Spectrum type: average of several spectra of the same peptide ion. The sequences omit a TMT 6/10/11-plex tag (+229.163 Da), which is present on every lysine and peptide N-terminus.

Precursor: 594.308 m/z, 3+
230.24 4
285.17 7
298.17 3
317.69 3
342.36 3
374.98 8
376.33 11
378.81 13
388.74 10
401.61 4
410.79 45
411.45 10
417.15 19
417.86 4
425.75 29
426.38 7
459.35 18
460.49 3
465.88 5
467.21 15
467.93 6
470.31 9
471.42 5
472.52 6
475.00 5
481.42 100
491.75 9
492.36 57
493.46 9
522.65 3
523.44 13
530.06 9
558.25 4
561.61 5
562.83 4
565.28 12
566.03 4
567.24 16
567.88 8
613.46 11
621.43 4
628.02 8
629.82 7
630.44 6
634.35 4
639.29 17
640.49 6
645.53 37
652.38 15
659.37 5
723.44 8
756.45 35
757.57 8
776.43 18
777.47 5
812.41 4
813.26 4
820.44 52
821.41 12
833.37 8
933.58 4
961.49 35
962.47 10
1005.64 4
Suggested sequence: FDFHGQPAEM[Oxidation]K - confident, 99%
Mods: oxidation on M10
Elemental formula: C75[13C]8H123N17[15N]2O22S
Calculated mass: 1779.9020 Da
Matched intensity: 64%
Order not fixed by the main ion series: F1-D2
Explained peaks:
376.33 y1
388.74 b4^2+
410.79 y5^2+
417.15 b5^2+
475.00 y6^2+
481.42 b6^2+
492.36 b2
493.46 b2 13C
523.44 y2
530.06 b7^2+
565.28 b8^2+
629.82 b9^2+
634.35 y3-18
639.29 b3
640.49 b3 13C
645.53 y9^2+
652.38 y3
723.44 y4
776.43 b4
777.47 b4 13C
820.44 y5
821.41 y5 13C
833.37 b5
961.49 b6
962.47 b6 13C
1005.64 y7

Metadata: Taxon: Zea mays. Fragmentation mode: CID. Expect fragment mass errors of up to 0.5 m/z.